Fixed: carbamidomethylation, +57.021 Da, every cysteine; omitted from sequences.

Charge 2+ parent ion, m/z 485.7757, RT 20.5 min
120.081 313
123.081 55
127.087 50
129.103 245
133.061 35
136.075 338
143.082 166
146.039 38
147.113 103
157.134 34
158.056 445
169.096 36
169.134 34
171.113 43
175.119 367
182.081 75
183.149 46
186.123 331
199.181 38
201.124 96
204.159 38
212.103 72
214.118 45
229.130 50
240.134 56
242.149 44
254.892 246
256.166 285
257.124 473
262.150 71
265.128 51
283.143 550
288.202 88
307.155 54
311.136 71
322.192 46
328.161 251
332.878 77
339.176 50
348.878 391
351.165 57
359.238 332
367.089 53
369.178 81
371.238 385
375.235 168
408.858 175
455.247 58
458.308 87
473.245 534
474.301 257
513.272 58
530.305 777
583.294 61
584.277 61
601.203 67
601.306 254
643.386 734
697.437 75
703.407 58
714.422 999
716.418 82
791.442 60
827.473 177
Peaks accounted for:
175.119: y1 +R
288.202: y2 +I
359.238: y3 +A
530.305: y5 +GN
643.386: y6 +L
714.422: y7 +A
158.056: b1 +[+43.0058]-N
257.124: b2 +V
328.161: b3 +A
513.272: y5-NH3
311.136: b3-NH3
229.130: a2
171.113: internal VA
242.149: internal ALG
Shortlist: {"[+43.0058]-NVALGNAIR": "confident, 99%"}
Mods: carbamylation on the N-terminus
Molecular formula: C40H71N15O13
Calculated mass: 969.5356 Da
Error: +1.3 ppm
Explained intensity: 41%
Backbone bonds with an ion: 7 of 8
From protein: Importin-4 (IPO4, Q8TEX9)
Position in protein: 256-264
Protein's organism: Homo sapiens
Neutral mass: 969.537 Da
Order not fixed by the main ion series: G5-N6

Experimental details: The biological material was derived from Homo sapiens. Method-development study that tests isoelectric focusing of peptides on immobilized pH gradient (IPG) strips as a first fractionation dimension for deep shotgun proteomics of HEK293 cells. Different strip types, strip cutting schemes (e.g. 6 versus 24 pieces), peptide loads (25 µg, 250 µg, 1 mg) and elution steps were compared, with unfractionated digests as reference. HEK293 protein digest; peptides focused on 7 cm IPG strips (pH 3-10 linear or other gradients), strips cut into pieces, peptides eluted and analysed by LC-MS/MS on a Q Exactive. Sample details: run type: fraction series; strain: HEK293; material: cells; fraction: 08. Proteins were digested with trypsin. The technique used to fragment the peptides was HCD.